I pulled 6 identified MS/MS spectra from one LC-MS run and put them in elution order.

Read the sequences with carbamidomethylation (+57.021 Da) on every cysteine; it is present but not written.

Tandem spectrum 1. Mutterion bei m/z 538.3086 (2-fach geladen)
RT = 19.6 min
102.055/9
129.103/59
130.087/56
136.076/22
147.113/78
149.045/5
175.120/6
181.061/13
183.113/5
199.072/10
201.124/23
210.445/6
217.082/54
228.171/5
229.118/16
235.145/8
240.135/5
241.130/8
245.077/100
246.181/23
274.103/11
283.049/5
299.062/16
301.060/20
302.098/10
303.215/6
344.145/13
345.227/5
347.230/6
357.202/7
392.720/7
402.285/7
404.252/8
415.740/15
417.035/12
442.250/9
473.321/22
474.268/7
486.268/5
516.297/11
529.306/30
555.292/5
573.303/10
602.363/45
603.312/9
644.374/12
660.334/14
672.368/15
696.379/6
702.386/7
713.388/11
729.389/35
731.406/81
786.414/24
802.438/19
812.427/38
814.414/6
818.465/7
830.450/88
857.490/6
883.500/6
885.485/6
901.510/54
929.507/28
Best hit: TREVSVGTVK (confidence 99%)
Molecular formula: C45H82N14O16
Intensity explained: 45%
Cleavages seen: 7 of 9
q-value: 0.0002
Species: Clostridioides difficile
Interpreted peaks:
102.055/9 "immonium E"
129.103/59 "y1-H2O"
130.087/56 "y1-NH3"
136.076/22 "unknown"
147.113/78 "y1"
149.045/5 "unknown"
175.120/6 "unknown"
181.061/13 "unknown"
183.113/5 "unknown"
199.072/10 "unknown"
201.124/23 "unknown"
210.445/6 "unknown"
217.082/54 "unknown"
228.171/5 "y2-H2O"
229.118/16 "unknown"
235.145/8 "unknown"
240.135/5 "unknown"
241.130/8 "b2-NH3"
245.077/100 "unknown"
246.181/23 "y2"
274.103/11 "unknown"
283.049/5 "unknown"
299.062/16 "unknown"
301.060/20 "unknown"
302.098/10 "unknown"
303.215/6 "unknown"
344.145/13 "unknown"
345.227/5 "unknown"
347.230/6 "y3"
357.202/7 "unknown"
392.720/7 "unknown"
402.285/7 "unknown"
404.252/8 "y4"
415.740/15 "unknown"
417.035/12 "unknown"
442.250/9 "unknown"
473.321/22 "unknown"
474.268/7 "unknown"
486.268/5 "b4"
516.297/11 "unknown"
529.306/30 "p-H2O++"
555.292/5 "b5-H2O"
573.303/10 "b5"
602.363/45 "unknown"
603.312/9 "unknown"
644.374/12 "a6"
660.334/14 "unknown"
672.368/15 "b6"
696.379/6 "unknown"
702.386/7 "unknown"
713.388/11 "unknown"
729.389/35 "b7"
731.406/81 "unknown"
786.414/24 "unknown"
802.438/19 "unknown"
812.427/38 "b8-H2O"
814.414/6 "unknown"
818.465/7 "y8"
830.450/88 "b8"
857.490/6 "unknown"
883.500/6 "unknown"
885.485/6 "unknown"
901.510/54 "a9"
929.507/28 "b9"

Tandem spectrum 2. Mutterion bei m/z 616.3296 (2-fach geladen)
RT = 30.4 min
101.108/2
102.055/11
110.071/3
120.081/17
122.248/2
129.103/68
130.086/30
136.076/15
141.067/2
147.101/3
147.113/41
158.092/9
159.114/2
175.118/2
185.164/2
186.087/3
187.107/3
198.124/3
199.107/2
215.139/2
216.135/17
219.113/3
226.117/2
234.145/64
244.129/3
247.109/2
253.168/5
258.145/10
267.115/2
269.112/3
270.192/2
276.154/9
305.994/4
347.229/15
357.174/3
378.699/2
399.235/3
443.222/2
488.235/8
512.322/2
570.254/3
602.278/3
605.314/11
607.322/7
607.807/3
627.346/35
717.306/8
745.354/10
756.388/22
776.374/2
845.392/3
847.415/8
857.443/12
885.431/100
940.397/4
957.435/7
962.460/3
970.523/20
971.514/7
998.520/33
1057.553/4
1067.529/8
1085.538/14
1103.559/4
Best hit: LREIDEEISK (confidence 99%)
Molecular formula: C52H90N14O20
Intensity explained: 75%
Cleavages seen: 8 of 9
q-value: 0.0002
Species: Clostridioides difficile
Interpreted peaks:
101.108/2 "immonium K"
102.055/11 "immonium E"
110.071/3 "unknown"
120.081/17 "unknown"
122.248/2 "unknown"
129.103/68 "y1-H2O"
130.086/30 "y1-NH3"
136.076/15 "unknown"
141.067/2 "unknown"
147.101/3 "unknown"
147.113/41 "y1"
158.092/9 "unknown"
159.114/2 "unknown"
175.118/2 "unknown"
185.164/2 "unknown"
186.087/3 "unknown"
187.107/3 "unknown"
198.124/3 "unknown"
199.107/2 "unknown"
215.139/2 "unknown"
216.135/17 "y2-H2O"
219.113/3 "unknown"
226.117/2 "unknown"
234.145/64 "y2"
244.129/3 "unknown"
247.109/2 "unknown"
253.168/5 "b2-NH3"
258.145/10 "unknown"
267.115/2 "unknown"
269.112/3 "unknown"
270.192/2 "b2"
276.154/9 "unknown"
305.994/4 "unknown"
347.229/15 "y3"
357.174/3 "unknown"
378.699/2 "b6++"
399.235/3 "b3"
443.222/2 "b7++"
488.235/8 "unknown"
512.322/2 "b4"
570.254/3 "unknown"
602.278/3 "unknown"
605.314/11 "y5"
607.322/7 "p-H2O++"
607.807/3 "unknown"
627.346/35 "b5"
717.306/8 "unknown"
745.354/10 "unknown"
756.388/22 "b6"
776.374/2 "unknown"
845.392/3 "unknown"
847.415/8 "unknown"
857.443/12 "a7"
885.431/100 "b7"
940.397/4 "unknown"
957.435/7 "unknown"
962.460/3 "y8"
970.523/20 "a8"
971.514/7 "unknown"
998.520/33 "b8"
1057.553/4 "a9"
1067.529/8 "b9-H2O"
1085.538/14 "b9"
1103.559/4 "unknown"

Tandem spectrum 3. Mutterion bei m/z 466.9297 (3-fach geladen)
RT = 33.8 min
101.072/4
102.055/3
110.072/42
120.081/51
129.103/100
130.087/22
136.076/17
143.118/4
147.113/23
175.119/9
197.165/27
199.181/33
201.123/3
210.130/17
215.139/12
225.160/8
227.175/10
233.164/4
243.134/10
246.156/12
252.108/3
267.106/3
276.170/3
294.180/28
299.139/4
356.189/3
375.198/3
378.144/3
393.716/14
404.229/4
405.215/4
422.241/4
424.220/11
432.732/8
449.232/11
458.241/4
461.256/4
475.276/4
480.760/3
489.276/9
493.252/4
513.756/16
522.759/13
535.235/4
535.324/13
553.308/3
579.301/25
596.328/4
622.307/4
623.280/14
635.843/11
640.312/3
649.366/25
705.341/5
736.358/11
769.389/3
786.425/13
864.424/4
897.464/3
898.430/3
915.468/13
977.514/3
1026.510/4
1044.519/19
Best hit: KIIEEHNLQFK (confidence 99%)
Molecular formula: C64H103N17O18
Intensity explained: 79%
Cleavages seen: 10 of 10
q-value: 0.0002
Species: Clostridioides difficile
Interpreted peaks:
101.072/4 "immonium Q"
102.055/3 "immonium E"
110.072/42 "immonium H"
120.081/51 "immonium F"
129.103/100 "y1-H2O"
130.087/22 "y1-NH3"
136.076/17 "unknown"
143.118/4 "unknown"
147.113/23 "y1"
175.119/9 "unknown"
197.165/27 "unknown"
199.181/33 "int. II-CO"
201.123/3 "unknown"
210.130/17 "unknown"
215.139/12 "int. IE-CO"
225.160/8 "b2-NH3"
227.175/10 "int. II"
233.164/4 "unknown"
243.134/10 "int. IE"
246.156/12 "unknown"
252.108/3 "int. HN"
267.106/3 "int. EH"
276.170/3 "y2-H2O"
294.180/28 "y2"
299.139/4 "unknown"
356.189/3 "unknown"
375.198/3 "unknown"
378.144/3 "unknown"
393.716/14 "y6++"
404.229/4 "y3-H2O"
405.215/4 "y3-NH3"
422.241/4 "y3"
424.220/11 "b7-NH3++"
432.732/8 "b7++"
449.232/11 "y7-H2O++"
458.241/4 "y7++"
461.256/4 "p-NH3+++"
475.276/4 "unknown"
480.760/3 "b8-NH3++"
489.276/9 "b8++"
493.252/4 "int. HNLQ"
513.756/16 "y8-H2O++"
522.759/13 "y8++"
535.235/4 "unknown"
535.324/13 "y4"
553.308/3 "b9++"
579.301/25 "y9++"
596.328/4 "b5-NH3"
622.307/4 "unknown"
623.280/14 "unknown"
635.843/11 "y10++"
640.312/3 "unknown"
649.366/25 "y5"
705.341/5 "unknown"
736.358/11 "unknown"
769.389/3 "unknown"
786.425/13 "y6"
864.424/4 "unknown"
897.464/3 "y7-H2O"
898.430/3 "unknown"
915.468/13 "y7"
977.514/3 "unknown"
1026.510/4 "y8-H2O"
1044.519/19 "y8"

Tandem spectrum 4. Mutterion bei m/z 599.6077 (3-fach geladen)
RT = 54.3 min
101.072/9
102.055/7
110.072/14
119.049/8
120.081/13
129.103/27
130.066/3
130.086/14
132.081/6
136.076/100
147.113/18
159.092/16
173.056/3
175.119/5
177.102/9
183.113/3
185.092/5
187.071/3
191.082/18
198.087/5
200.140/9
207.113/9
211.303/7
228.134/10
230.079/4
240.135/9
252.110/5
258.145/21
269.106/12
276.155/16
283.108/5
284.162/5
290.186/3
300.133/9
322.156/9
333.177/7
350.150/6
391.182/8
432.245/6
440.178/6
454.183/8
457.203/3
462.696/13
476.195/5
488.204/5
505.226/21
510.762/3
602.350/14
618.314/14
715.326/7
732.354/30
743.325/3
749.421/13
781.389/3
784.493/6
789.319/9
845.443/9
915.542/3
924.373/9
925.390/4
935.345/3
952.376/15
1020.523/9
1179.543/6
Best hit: YWMHNGYININDEK (confidence 99%)
Molecular formula: C81H113N21O24S
Intensity explained: 62%
Cleavages seen: 9 of 13
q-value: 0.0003
Species: Clostridioides difficile
Interpreted peaks:
101.072/9 "unknown"
102.055/7 "immonium E"
110.072/14 "immonium H"
119.049/8 "unknown"
120.081/13 "unknown"
129.103/27 "y1-H2O"
130.066/3 "y2-NH3++"
130.086/14 "y1-NH3"
132.081/6 "unknown"
136.076/100 "immonium Y"
147.113/18 "y1"
159.092/16 "immonium W"
173.056/3 "unknown"
175.119/5 "unknown"
177.102/9 "unknown"
183.113/3 "unknown"
185.092/5 "unknown"
187.071/3 "unknown"
191.082/18 "unknown"
198.087/5 "unknown"
200.140/9 "int. IN-CO"
207.113/9 "unknown"
211.303/7 "unknown"
228.134/10 "int. IN"
230.079/4 "int. ND"
240.135/9 "unknown"
252.110/5 "int. HN"
258.145/21 "y2-H2O"
269.106/12 "int. MH"
276.155/16 "y2"
283.108/5 "unknown"
284.162/5 "unknown"
290.186/3 "unknown"
300.133/9 "unknown"
322.156/9 "a2"
333.177/7 "unknown"
350.150/6 "b2"
391.182/8 "y3"
432.245/6 "unknown"
440.178/6 "unknown"
454.183/8 "unknown"
457.203/3 "int. NIND"
462.696/13 "unknown"
476.195/5 "unknown"
488.204/5 "y4-NH3"
505.226/21 "y4"
510.762/3 "unknown"
602.350/14 "unknown"
618.314/14 "y5"
715.326/7 "y6-NH3"
732.354/30 "y6"
743.325/3 "unknown"
749.421/13 "unknown"
781.389/3 "unknown"
784.493/6 "unknown"
789.319/9 "b6"
845.443/9 "y7"
915.542/3 "unknown"
924.373/9 "unknown"
925.390/4 "unknown"
935.345/3 "b7-NH3"
952.376/15 "b7"
1020.523/9 "unknown"
1179.543/6 "unknown"

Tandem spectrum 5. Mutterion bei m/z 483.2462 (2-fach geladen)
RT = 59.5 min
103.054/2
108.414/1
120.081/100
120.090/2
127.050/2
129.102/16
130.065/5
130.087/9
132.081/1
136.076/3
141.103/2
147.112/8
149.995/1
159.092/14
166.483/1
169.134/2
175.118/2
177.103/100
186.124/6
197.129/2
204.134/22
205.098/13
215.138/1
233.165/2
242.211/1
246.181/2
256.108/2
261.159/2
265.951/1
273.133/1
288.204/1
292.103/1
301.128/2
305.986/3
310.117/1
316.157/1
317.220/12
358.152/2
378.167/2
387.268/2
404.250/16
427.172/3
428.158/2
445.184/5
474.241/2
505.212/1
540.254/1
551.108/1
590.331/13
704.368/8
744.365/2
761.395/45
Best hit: GFGNWSLGK (confidence 99%)
Molecular formula: C45H64N12O12
Intensity explained: 88%
Cleavages seen: 7 of 8
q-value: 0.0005
Species: Clostridioides difficile
Interpreted peaks:
103.054/2 "unknown"
108.414/1 "unknown"
120.081/100 "immonium F"
120.090/2 "unknown"
127.050/2 "unknown"
129.102/16 "y1-H2O"
130.065/5 "unknown"
130.087/9 "y1-NH3"
132.081/1 "unknown"
136.076/3 "unknown"
141.103/2 "unknown"
147.112/8 "y1"
149.995/1 "unknown"
159.092/14 "immonium W"
166.483/1 "unknown"
169.134/2 "unknown"
175.118/2 "unknown"
177.103/100 "a2"
186.124/6 "y2-H2O"
197.129/2 "unknown"
204.134/22 "y2"
205.098/13 "b2"
215.138/1 "unknown"
233.165/2 "unknown"
242.211/1 "unknown"
246.181/2 "unknown"
256.108/2 "unknown"
261.159/2 "unknown"
265.951/1 "unknown"
273.133/1 "int. NW-CO"
288.204/1 "unknown"
292.103/1 "unknown"
301.128/2 "int. NW"
305.986/3 "unknown"
310.117/1 "unknown"
316.157/1 "unknown"
317.220/12 "y3"
358.152/2 "b4-H2O"
378.167/2 "unknown"
387.268/2 "unknown"
404.250/16 "y4"
427.172/3 "unknown"
428.158/2 "unknown"
445.184/5 "int. GNWS"
474.241/2 "p-H2O++"
505.212/1 "unknown"
540.254/1 "unknown"
551.108/1 "unknown"
590.331/13 "y5"
704.368/8 "y6"
744.365/2 "y7-NH3"
761.395/45 "y7"

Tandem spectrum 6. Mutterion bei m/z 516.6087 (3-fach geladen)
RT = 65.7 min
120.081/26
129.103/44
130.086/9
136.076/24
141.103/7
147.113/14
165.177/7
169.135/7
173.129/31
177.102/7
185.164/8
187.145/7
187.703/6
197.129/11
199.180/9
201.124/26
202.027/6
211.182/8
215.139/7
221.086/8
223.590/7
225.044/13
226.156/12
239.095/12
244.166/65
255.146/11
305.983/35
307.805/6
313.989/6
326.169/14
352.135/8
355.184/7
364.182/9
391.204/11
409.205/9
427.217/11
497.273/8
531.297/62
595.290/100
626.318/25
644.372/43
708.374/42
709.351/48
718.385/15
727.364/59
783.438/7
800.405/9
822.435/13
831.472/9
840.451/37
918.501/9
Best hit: DGKPVETLIGFM[Oxidation]PK (confidence 99%)
Molecular formula: C70H114N16O21S
Intensity explained: 66%
Cleavages seen: 8 of 13
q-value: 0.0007
Species: Clostridioides difficile
Interpreted peaks:
120.081/26 "immonium F"
129.103/44 "y1-H2O"
130.086/9 "y1-NH3"
136.076/24 "unknown"
141.103/7 "unknown"
147.113/14 "y1"
165.177/7 "unknown"
169.135/7 "int. PV-CO"
173.129/31 "unknown"
177.102/7 "unknown"
185.164/8 "unknown"
187.145/7 "int. TL-CO"
187.703/6 "unknown"
197.129/11 "int. PV"
199.180/9 "unknown"
201.124/26 "unknown"
202.027/6 "unknown"
211.182/8 "unknown"
215.139/7 "int. TL"
221.086/8 "unknown"
223.590/7 "unknown"
225.044/13 "unknown"
226.156/12 "y2-H2O"
239.095/12 "unknown"
244.166/65 "y2"
255.146/11 "unknown"
305.983/35 "unknown"
307.805/6 "unknown"
313.989/6 "unknown"
326.169/14 "int. PVE"
352.135/8 "int. GFM[Oxidation]"
355.184/7 "b7-H2O++"
364.182/9 "b7++"
391.204/11 "y3"
409.205/9 "unknown"
427.217/11 "int. PVET"
497.273/8 "b5"
531.297/62 "y5-CH4SO"
595.290/100 "y5"
626.318/25 "b6"
644.372/43 "unknown"
708.374/42 "y6"
709.351/48 "b7-H2O"
718.385/15 "unknown"
727.364/59 "b7"
783.438/7 "unknown"
800.405/9 "unknown"
822.435/13 "b8-H2O"
831.472/9 "unknown"
840.451/37 "b8"
918.501/9 "unknown"

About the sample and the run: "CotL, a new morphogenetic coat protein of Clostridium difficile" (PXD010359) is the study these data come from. Species of origin: Clostridioides difficile 630. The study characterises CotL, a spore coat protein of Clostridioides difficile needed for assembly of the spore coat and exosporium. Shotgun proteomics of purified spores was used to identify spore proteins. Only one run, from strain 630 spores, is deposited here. Proteolytic enzyme: trypsin. Spectra were acquired by HCD fragmentation; the instrument was Q Exactive HF.